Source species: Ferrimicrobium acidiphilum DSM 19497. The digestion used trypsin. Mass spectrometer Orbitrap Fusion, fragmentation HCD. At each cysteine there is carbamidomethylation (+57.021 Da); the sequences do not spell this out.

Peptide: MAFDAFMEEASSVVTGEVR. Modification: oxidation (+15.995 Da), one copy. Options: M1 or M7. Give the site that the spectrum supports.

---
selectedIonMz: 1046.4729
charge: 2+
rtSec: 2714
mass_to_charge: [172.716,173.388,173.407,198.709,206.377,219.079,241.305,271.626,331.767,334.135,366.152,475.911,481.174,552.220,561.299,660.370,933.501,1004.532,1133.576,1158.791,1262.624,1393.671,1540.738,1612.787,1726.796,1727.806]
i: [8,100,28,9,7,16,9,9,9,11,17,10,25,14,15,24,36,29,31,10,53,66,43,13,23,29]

M1, not M7, is consistent with b(4) at 481.174, y(13) at 1393.671 and y(14) at 1540.738. M[Oxidation]AFDAFMEEASSVVTGEVR, with M1 as the site.

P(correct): 99%
Peak identities: 1393.671 = y(13) | 1262.624 = y(12) | 1540.738 = y(14) | 933.501 = y(9) | 1133.576 = y(11) | 1727.806 = y(16) M+1 | 1004.532 = y(10) | 481.174 = b(4) | 660.370 = y(6) | 1726.796 = y(16) | 366.152 = b(3) | 219.079 = b(2) | 561.299 = y(5) | 552.220 = b(5)